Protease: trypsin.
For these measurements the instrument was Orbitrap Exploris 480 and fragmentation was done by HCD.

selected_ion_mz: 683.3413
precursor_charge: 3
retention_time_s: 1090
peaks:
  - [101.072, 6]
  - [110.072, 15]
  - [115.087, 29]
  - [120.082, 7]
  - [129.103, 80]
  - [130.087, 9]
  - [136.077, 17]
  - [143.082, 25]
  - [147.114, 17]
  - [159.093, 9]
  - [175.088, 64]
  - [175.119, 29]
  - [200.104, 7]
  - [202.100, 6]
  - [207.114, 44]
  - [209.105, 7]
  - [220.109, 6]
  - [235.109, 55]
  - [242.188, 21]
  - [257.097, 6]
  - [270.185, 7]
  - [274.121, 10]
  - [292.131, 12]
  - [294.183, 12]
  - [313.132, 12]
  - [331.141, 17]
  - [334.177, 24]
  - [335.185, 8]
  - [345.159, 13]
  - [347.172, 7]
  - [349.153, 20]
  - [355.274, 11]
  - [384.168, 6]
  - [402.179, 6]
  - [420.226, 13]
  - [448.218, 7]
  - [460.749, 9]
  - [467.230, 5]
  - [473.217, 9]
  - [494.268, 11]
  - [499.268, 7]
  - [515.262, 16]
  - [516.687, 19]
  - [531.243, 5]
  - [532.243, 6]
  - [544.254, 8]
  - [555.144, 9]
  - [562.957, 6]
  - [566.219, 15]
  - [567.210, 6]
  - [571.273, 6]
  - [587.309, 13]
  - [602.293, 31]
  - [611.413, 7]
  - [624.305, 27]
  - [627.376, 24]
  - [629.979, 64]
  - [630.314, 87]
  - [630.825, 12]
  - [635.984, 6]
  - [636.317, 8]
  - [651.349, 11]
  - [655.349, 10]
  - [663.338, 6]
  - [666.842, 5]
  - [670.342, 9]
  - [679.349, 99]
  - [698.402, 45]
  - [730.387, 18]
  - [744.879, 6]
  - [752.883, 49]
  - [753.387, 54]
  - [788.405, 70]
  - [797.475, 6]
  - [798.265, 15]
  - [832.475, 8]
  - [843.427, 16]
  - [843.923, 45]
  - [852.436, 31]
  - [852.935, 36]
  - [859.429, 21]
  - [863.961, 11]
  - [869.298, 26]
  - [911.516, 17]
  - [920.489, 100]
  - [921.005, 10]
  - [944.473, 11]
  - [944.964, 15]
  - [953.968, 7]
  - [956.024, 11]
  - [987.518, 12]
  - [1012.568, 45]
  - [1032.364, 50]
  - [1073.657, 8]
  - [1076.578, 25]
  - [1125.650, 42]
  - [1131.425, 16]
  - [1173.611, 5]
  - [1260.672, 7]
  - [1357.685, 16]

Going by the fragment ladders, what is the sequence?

Precursor: m/z 683.3413; charge: 3+; neutral mass: 2047.002 Da.

y fragments, read from the C-terminus, starting with one water and one proton (19.018):
y1 175.119: +156.101 = R
y 515.262: +340.143 = a gap that this step does not resolve
y 602.293: +87.031 = S
y 730.387: +128.094 = K
y 859.429: +129.042 = E
y 987.518: +128.089 = K
y 1173.611: +186.093 = W
y 1357.685: +184.074 = a gap consistent with P + S
The last y ion falls 690.32 short of MH+, which corresponds to a gap that this step does not resolve

The b-ion series, read from the N-terminus, with a start of 1.007 (one proton):
b2 143.082: +142.075 = tentatively A + A
b 345.159: +202.077 = a gap consistent with A + M, or C + V, or D + S, or T + T
b 473.217: +128.058 = Q
b 544.254: +71.037 = A

Given the precursor mass, the b ion at 544.254 and the y ion at 1357.685 break bonds that are 147.08 apart: F

From these steps alone: [142.075 Da][202.077 Da]QAF[184.074 Da]WKEKS[340.143 Da]R.

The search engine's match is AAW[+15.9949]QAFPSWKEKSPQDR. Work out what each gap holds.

142.075 Da is AA, whose residues add up to 142.074.
202.077 Da is W[+15.9949], whose residues add up to 202.074.
184.074 Da is PS, whose residues add up to 184.085.
340.143 Da is PQD, whose residues add up to 340.138.
The peptide's calculated mass is 2046.991 Da.

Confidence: 0.90
Peak identities: 679.349 -> y11++; 788.405 -> y13++; 753.387 -> y12++ isotope; 752.883 -> y12++; 843.923 -> y14-NH3++; 852.935 -> y14++ isotope; 852.436 -> y14++; 602.293 -> y5+; 115.087 -> a2+; 175.119 -> y1+; 143.082 -> b2+; 859.429 -> y7+; 730.387 -> y6+; 1357.685 -> y11+; 843.427 -> y14-H2O++; 515.262 -> y4+; 944.964 -> y15-NH3++; 345.159 -> b3+; 587.309 -> y9++; 630.825 -> y10++; 987.518 -> y8+; 944.473 -> y15-H2O++; 494.268 -> y8++; 670.342 -> y11-H2O++; 473.217 -> b4+; 159.093 -> immonium W; 544.254 -> b5+; 636.317 -> y15+++ isotope; 499.268 -> int PSWK; 120.082 -> immonium F; 347.172 -> int QAF; 402.179 -> int AW[+15.9949]Q; 101.072 -> immonium Q; 635.984 -> y15+++; 1173.611 -> y9+